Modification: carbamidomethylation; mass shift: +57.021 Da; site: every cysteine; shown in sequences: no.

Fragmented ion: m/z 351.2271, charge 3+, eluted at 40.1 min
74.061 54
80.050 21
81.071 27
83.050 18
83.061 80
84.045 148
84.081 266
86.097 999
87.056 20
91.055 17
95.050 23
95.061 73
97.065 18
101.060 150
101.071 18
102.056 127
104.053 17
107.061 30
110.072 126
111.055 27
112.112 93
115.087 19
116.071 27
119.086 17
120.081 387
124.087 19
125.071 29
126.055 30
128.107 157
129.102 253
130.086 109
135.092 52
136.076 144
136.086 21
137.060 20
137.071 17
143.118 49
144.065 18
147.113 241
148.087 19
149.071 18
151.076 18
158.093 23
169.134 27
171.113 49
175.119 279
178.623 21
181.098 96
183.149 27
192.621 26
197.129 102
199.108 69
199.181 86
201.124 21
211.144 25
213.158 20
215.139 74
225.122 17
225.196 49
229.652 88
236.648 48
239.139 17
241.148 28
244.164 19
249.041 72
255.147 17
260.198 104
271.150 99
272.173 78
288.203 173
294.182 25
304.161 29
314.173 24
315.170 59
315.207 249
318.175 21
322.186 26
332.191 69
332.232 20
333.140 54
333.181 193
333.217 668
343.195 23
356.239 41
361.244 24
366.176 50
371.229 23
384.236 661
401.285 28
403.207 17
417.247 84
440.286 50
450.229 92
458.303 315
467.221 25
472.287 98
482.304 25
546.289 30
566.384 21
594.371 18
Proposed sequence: NRLPLPTIK
Posterior probability: 0.99
Formula: C48H86N14O12 | Calculated mass: 1050.6550 Da | Matched intensity: 38% | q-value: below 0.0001 | Stretches of unproven order: N1-R2
Annotation: 147.113 y1 +K; 74.061 y1++; 260.198 y2 +I; 361.244 y3 +T; 458.303 y4 +P; 229.652 y4++; 271.150 b2 +NR; 384.236 b3 +L; 192.621 b3++; 241.148 b4++ +P; 594.371 b5 +L; 129.102 y1-H2O; 130.086 y1-NH3; 440.286 y4-H2O; 87.056 a1; 356.239 a3; 84.081 immonium K-NH3; 86.097 immonium L/I

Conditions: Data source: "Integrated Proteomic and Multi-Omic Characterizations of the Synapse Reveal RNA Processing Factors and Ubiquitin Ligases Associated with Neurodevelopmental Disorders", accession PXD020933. Species listed for the study: Homo sapiens and Mus musculus. The sample: strain: hiPSC-derived induced neurons; material: induced neurons; time: 3 weeks; extract: postsynaptic density fraction. Cleavage enzyme: trypsin. Setup: Q Exactive, HCD.